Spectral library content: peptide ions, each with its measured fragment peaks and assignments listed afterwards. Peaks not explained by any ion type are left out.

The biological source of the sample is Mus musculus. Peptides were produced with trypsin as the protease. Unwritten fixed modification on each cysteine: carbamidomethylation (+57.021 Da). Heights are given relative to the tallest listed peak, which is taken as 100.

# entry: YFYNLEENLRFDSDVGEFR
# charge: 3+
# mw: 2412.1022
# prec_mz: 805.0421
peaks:
* Masse 102.055, Int. 3 [imm(E)]
* Masse 120.081, Int. 43 [imm(F)]
* Masse 136.076, Int. 100 [imm(Y)]
* Masse 175.119, Int. 11 [y_1]
* Masse 187.108, Int. 6 [int DV-CO]
* Masse 200.139, Int. 3 [int NL-CO]
* Masse 215.102, Int. 6 [int DV]
* Masse 228.133, Int. 3 [int NL]
* Masse 278.114, Int. 8 [int YN]
* Masse 283.144, Int. 79 [a_2]
* Masse 305.161, Int. 4 [y_2-NH3]
* Masse 311.139, Int. 31 [b_2]
* Masse 322.187, Int. 18 [y_2]
* Masse 425.180, Int. 3 [int FYN]
* Masse 474.204, Int. 3 [b_3]
* Masse 508.250, Int. 4 [y_4]
* Masse 607.320, Int. 28 [y_5]
* Masse 614.292, Int. 4 [y_10²⁺]
* Masse 670.832, Int. 3 [y_11²⁺]
* Masse 727.855, Int. 11 [y_12²⁺]
* Masse 792.375, Int. 16 [y_13²⁺]
* Masse 809.377, Int. 15 [y_7]
* Masse 848.390, Int. 4 [y_14-NH3²⁺]
* Masse 856.895, Int. 30 [y_14²⁺]
* Masse 913.438, Int. 25 [y_15²⁺]
* Masse 961.945, Int. 7 [y_16-NH3²⁺]
* Masse 970.461, Int. 43 [y_16²⁺]
* Masse 1042.980, Int. 3 [y_17-H2O²⁺]
* Masse 1043.480, Int. 11 [y_17-NH3²⁺]
* Masse 1051.992, Int. 79 [y_17²⁺]
* Masse 1071.476, Int. 4 [y_9]
* Masse 1117.012, Int. 3 [y_18-NH3²⁺]
* Masse 1125.528, Int. 14 [y_18²⁺]
Probability: 0.99

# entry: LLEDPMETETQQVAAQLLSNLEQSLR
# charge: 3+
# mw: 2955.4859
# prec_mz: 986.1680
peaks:
* Masse 101.071, Int. 15 [imm(Q)]
* Masse 143.081, Int. 5 [int AA]
* Masse 171.112, Int. 6 [int VA]
* Masse 175.119, Int. 23 [y_1]
* Masse 199.180, Int. 31 [a_2]
* Masse 200.102, Int. 11 [int AQ]
* Masse 200.138, Int. 5 [int QV-CO]
* Masse 227.175, Int. 29 [b_2]
* Masse 228.133, Int. 6 [int QV]
* Masse 230.113, Int. 5 [int TQ]
* Masse 242.149, Int. 6 [int QL]
* Masse 257.123, Int. 8 [int QQ]
* Masse 271.140, Int. 10 [int AAQ]
* Masse 288.202, Int. 8 [y_2]
* Masse 313.187, Int. 8 [int AQL]
* Masse 356.216, Int. 8 [b_3]
* Masse 358.145, Int. 8 [int PME]
* Masse 358.163, Int. 6 [int LED]
* Masse 370.209, Int. 5 [int QVAA]
* Masse 375.234, Int. 24 [y_3]
* Masse 460.201, Int. 4 [int TETQ]
* Masse 471.245, Int. 26 [b_4]
* Masse 503.294, Int. 19 [y_4]
* Masse 568.295, Int. 5 [b_5]
* Masse 632.335, Int. 26 [y_5]
* Masse 641.858, Int. 4 [y_11-H2O²⁺]
* Masse 699.330, Int. 15 [b_6]
* Masse 745.423, Int. 16 [y_6]
* Masse 828.380, Int. 33 [b_7]
* Masse 859.460, Int. 31 [y_7]
* Masse 946.496, Int. 100 [y_8]
* Masse 1041.558, Int. 4 [y_9-H2O]
* Masse 1042.543, Int. 8 [y_9-NH3]
* Masse 1058.478, Int. 14 [b_9]
* Masse 1059.579, Int. 86 [y_9]
* Masse 1141.497, Int. 6 [b_10-H2O]
* Masse 1155.636, Int. 6 [y_10-NH3]
* Masse 1159.513, Int. 11 [b_10]
* Masse 1172.664, Int. 36 [y_10]
* Masse 1269.558, Int. 5 [b_11-H2O]
* Masse 1283.689, Int. 6 [y_11-NH3]
* Masse 1287.577, Int. 11 [b_11]
* Masse 1300.723, Int. 20 [y_11]
* Masse 1371.762, Int. 18 [y_12]
* Masse 1415.620, Int. 14 [b_12]
* Masse 1425.761, Int. 4 [y_13-NH3]
* Masse 1442.800, Int. 23 [y_13]
* Masse 1514.702, Int. 7 [b_13]
Probability: 0.99

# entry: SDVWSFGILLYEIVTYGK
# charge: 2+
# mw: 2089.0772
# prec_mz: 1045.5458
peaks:
* Masse 120.081, Int. 15 [imm(F)]
* Masse 129.102, Int. 10 [y_1-H2O]
* Masse 136.075, Int. 8 [imm(Y)]
* Masse 147.112, Int. 6 [y_1]
* Masse 159.092, Int. 100 [imm(W)]
* Masse 186.124, Int. 5 [y_2-H2O]
* Masse 187.107, Int. 5 [y_2-NH3]
* Masse 203.067, Int. 14 [b_2]
* Masse 204.134, Int. 32 [y_2]
* Masse 227.175, Int. 6 [int IL]
* Masse 235.107, Int. 5 [int SF]
* Masse 258.159, Int. 8 [int VW-CO]
* Masse 286.153, Int. 12 [int VW]
* Masse 293.111, Int. 9 [int YE]
* Masse 367.197, Int. 26 [y_3]
* Masse 406.195, Int. 16 [int LYE]
* Masse 460.216, Int. 8 [a_4]
* Masse 468.245, Int. 47 [y_4]
* Masse 488.214, Int. 19 [b_4]
* Masse 547.252, Int. 5 [a_5]
* Masse 557.232, Int. 8 [b_5-H2O]
* Masse 567.311, Int. 31 [y_5]
* Masse 575.247, Int. 19 [b_5]
* Masse 680.398, Int. 22 [y_6]
* Masse 704.298, Int. 8 [b_6-H2O]
* Masse 761.325, Int. 7 [b_7-H2O]
* Masse 779.330, Int. 8 [b_7]
* Masse 809.442, Int. 17 [y_7]
* Masse 892.422, Int. 7 [b_8]
* Masse 972.501, Int. 31 [y_8]
* Masse 1005.504, Int. 5 [b_9]
* Masse 1085.590, Int. 24 [y_9]
* Masse 1198.674, Int. 31 [y_10]
* Masse 1199.671, Int. 32 [y_10 iso1]
* Masse 1311.755, Int. 8 [y_11]
* Masse 1368.780, Int. 22 [y_12]
* Masse 1369.784, Int. 29 [y_12 iso1]
* Masse 1515.834, Int. 6 [y_13]
* Masse 1602.867, Int. 8 [y_14]
Probability: 0.99

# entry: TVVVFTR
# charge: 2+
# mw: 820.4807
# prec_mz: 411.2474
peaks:
* Masse 112.087, Int. 2 [imm(R-NH3)]
* Masse 120.081, Int. 11 [imm(F)]
* Masse 158.092, Int. 4 [y_1-NH3]
* Masse 171.149, Int. 10 [int VV-CO]
* Masse 173.128, Int. 100 [a_2]
* Masse 175.119, Int. 18 [y_1]
* Masse 183.112, Int. 2 [b_2-H2O]
* Masse 199.144, Int. 5 [int VV]
* Masse 201.123, Int. 33 [b_2]
* Masse 249.124, Int. 2 [int FT]
* Masse 259.139, Int. 4 [y_2-NH3]
* Masse 276.166, Int. 2 [y_2]
* Masse 300.192, Int. 3 [b_3]
* Masse 406.208, Int. 6 [y_3-NH3]
* Masse 423.235, Int. 19 [y_3]
* Masse 522.303, Int. 30 [y_4]
* Masse 621.371, Int. 86 [y_5]
* Masse 720.440, Int. 2 [y_6]
Probability: 0.99

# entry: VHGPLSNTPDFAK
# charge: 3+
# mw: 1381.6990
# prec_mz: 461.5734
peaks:
* Masse 110.072, Int. 100 [imm(H)]
* Masse 120.081, Int. 56 [imm(F)]
* Masse 129.102, Int. 74 [y_1-H2O]
* Masse 130.086, Int. 34 [y_1-NH3]
* Masse 147.113, Int. 53 [y_1]
* Masse 201.123, Int. 13 [y_2-NH3]
* Masse 218.150, Int. 28 [y_2]
* Masse 232.111, Int. 13 [y_4-NH3²⁺]
* Masse 237.132, Int. 41 [b_2]
* Masse 289.153, Int. 30 [y_5²⁺]
* Masse 294.155, Int. 17 [b_3]
* Masse 360.154, Int. 20 [int PDF]
* Masse 365.222, Int. 23 [y_3]
* Masse 480.247, Int. 20 [y_4]
* Masse 504.291, Int. 16 [b_5]
* Masse 573.316, Int. 14 [b_6-H2O]
* Masse 577.298, Int. 96 [y_5]
* Masse 678.353, Int. 11 [y_6]
* Masse 705.365, Int. 17 [b_7]
* Masse 861.405, Int. 12 [y_8-H2O]
Probability: 0.99